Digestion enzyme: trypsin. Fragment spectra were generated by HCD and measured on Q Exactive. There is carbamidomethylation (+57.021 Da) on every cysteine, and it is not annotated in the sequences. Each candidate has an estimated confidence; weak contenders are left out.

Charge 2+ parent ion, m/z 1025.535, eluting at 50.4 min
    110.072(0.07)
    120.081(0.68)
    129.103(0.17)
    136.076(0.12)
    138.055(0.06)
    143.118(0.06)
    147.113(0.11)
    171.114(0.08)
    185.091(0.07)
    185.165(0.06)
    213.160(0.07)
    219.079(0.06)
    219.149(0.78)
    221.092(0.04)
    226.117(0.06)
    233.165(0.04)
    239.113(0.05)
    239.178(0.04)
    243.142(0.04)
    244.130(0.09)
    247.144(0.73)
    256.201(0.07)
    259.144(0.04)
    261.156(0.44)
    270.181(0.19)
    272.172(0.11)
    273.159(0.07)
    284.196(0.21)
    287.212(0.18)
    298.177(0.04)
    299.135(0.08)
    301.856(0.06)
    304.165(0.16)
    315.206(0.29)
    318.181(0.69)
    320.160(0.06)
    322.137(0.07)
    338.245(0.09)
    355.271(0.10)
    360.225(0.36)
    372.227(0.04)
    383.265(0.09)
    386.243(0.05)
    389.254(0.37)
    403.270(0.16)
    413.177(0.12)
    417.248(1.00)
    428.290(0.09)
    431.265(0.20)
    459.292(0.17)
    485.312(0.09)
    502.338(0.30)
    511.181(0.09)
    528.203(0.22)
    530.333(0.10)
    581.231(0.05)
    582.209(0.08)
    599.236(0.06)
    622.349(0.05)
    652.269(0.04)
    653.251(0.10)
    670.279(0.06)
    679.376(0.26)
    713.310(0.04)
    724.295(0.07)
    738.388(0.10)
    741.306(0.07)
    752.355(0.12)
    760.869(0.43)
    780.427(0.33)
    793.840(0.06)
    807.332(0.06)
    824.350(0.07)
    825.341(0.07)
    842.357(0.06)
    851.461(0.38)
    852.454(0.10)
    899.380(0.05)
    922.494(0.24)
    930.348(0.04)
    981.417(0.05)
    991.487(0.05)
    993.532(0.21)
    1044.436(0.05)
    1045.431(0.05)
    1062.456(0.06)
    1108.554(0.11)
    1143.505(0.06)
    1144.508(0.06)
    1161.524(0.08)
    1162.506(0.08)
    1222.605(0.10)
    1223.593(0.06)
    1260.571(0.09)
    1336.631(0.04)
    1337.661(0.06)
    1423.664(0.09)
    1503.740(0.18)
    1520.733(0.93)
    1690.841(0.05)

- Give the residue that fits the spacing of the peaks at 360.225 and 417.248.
  Difference 57.023, in line with glycine (G) (residue mass 57.021).

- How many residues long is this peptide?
  20 residues long.

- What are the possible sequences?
    FVIGLPSNNDAAATGYVVNK | 99%

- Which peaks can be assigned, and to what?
  imm(F): 120.081
y1-H2O: 129.103
imm(Y): 136.076
int. IG-CO: 143.118
y1: 147.113
int. IG: 171.114
int. PS: 185.091
int. VI-CO: 185.165
int. VI: 213.160
a2: 219.149
int. GY: 221.092
y2-H2O: 243.142
y2-NH3: 244.130
b2: 247.144
y2: 261.156
int. VIG: 270.181
int. IGL: 284.196
int. LPS: 298.177
int. PSN: 299.135
int. GYV: 320.160
int. TGY: 322.137
b3: 360.225
int. VIGL: 383.265
a4: 389.254
int. PSNN: 413.177
b4: 417.248
y4: 459.292
a5: 502.338
int. PSNND: 528.203
b5: 530.333
y5: 622.349
y6: 679.376
y15-NH3++: 752.355
y15++: 760.869
y7: 780.427
y8: 851.461
y9: 922.494
y10: 993.532
y11: 1108.554
y12: 1222.605
y15: 1520.733
b17: 1690.841

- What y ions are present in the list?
  y1, y2, y4, y5, y6, y7, y8, y9, y10, y11, y12 and y15.

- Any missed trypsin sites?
  None present.

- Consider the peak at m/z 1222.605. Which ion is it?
  That peak, m/z 1222.605, is y12: the last 12 residues (NDAAATGYVVNK), charge 1+.

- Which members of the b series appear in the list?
  b2, b3, b4, b5 and b17.